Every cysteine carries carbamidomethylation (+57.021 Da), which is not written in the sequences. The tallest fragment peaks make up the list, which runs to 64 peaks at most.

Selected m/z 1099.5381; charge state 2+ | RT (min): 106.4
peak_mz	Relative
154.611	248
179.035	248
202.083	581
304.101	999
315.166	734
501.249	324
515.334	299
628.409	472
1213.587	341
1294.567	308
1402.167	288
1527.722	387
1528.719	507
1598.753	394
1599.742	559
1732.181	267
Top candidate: SNIWVAGDAACFYDIK(+42.01)LGR
How sure: probable, 90%
Next best: nothing close
Elemental formula: C99H148N26O29S; Monoisotopic mass: 2197.0626 Da; Error: -0.4 ppm; Share of listed intensity explained: 58%; Bonds covered: 8 of 18; Residues whose order the peaks leave open: S1-N2, G7-A10, C11-D14, K16-R19
Assignments: 515.334 [y4]; 628.409 [y5]; 1213.587 [y9]; 1527.722 [y13]; 1598.753 [y14]; 202.083 [b2]; 315.166 [b3]; 501.249 [b4]; 1528.719 [y13+i]

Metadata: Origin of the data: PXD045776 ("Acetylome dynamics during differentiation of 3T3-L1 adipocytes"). The material is from Mus musculus. Sample conditions: strain: 3T3-L1; material: differentiating adipocyte cells; extract: acetyl-lysine peptide immunoaffinity enrichment. The enzyme used for digestion was trypsin. The spectra were recorded on Q Exactive HF.